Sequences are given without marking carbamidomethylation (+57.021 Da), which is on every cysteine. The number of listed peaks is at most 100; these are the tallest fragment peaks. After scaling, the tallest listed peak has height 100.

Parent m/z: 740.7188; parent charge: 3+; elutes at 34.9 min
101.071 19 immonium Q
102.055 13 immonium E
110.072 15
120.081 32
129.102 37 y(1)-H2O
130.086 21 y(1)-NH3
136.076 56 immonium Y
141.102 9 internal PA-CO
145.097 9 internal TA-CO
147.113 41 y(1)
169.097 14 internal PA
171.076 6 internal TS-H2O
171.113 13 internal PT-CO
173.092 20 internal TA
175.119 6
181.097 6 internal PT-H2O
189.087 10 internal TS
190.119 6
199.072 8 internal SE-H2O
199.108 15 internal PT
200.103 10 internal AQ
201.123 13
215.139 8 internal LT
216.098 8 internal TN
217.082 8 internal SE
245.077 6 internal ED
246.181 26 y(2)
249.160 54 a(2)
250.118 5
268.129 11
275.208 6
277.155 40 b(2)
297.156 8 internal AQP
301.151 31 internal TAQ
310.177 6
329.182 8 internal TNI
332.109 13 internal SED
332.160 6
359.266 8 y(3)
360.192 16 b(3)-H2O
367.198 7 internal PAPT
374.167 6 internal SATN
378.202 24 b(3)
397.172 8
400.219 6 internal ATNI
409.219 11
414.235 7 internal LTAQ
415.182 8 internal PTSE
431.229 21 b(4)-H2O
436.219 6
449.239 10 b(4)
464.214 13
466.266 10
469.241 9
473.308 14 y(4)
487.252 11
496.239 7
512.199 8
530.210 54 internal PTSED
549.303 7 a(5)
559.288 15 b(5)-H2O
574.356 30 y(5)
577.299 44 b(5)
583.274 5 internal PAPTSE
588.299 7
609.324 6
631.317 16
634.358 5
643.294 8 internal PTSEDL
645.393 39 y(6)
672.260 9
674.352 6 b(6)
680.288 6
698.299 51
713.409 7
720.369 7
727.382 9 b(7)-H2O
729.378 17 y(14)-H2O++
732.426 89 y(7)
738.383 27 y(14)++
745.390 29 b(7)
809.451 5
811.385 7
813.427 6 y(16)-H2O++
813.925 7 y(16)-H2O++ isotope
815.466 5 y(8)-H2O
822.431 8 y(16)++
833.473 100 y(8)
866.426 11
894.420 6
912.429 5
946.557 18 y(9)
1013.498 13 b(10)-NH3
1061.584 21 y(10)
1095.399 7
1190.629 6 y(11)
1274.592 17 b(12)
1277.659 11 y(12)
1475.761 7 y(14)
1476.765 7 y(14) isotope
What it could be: {"YLTAQPAPTSEDLTSATNIVK": "99%"}
Modifications: none | Elemental formula: C97H158N24O35 | Theoretical neutral mass: 2219.1321 Da | Error: +1.1 ppm | Bonds covered: 18 of 20 | From protein: Alpha-2-macroglobulin (A2M, P01023) | Position in protein: 1216-1236 | Taxon: Homo sapiens | Neutral mass: 2219.135 Da

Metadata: Derived from Homo sapiens. Sample conditions: material: blood plasma; clinical group: obesity; extract: undepleted plasma digest. How were the ions fragmented? By HCD.